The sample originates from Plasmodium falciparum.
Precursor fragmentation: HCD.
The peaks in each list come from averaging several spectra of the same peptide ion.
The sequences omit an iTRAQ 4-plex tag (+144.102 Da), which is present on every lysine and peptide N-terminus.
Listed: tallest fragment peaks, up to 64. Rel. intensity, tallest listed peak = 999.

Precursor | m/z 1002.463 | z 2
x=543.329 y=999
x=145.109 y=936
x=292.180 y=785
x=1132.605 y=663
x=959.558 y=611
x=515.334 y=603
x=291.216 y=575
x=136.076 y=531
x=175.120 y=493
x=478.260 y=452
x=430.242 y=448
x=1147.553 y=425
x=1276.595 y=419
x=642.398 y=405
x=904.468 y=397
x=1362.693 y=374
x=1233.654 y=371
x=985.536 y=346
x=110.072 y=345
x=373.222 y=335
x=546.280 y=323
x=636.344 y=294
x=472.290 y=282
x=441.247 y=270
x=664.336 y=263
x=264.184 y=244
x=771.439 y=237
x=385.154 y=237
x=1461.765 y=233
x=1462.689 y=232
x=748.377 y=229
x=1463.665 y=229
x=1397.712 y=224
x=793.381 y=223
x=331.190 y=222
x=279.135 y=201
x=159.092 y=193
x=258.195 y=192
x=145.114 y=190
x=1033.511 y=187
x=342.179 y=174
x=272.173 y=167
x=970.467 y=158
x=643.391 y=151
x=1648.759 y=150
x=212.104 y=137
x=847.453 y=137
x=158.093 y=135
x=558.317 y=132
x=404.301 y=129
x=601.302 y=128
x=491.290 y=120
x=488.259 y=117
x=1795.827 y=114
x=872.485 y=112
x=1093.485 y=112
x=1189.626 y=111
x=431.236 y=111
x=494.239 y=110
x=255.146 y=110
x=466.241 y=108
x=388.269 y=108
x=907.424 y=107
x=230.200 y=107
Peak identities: tag ion (145.109); b1+ (292.180); y1+ (175.120); b2+ (478.260); y10-CH4SO+ (1147.553); y11-CH4SO+ (1276.595); y8-CH4SO+ (904.468); a3+ (636.344); b3+ (664.336); a1+ (264.184); y12-CH4SO+ (1462.689); y6-CH4SO+ (748.377); b4+ (793.381); W immonium (159.092); y9-CH4SO+ (1033.511); prec-CH4SO++ (970.467); y13-CH4SO+ (1648.759); y7-CH4SO+ (847.453); y1-NH3+ (158.093); y5-CH4SO+ (601.302); b7+ (1093.485); y3+ (431.236); b5+ (907.424)
Best match: FWWENEGVFSM[+15.9949]QQR [99%]
Mods: oxidation on M11
Elemental formula: C89[13C]3H126N23[15N]O25S
Calculated mass: 2002.9118 Da
Bonds covered: 8 of 13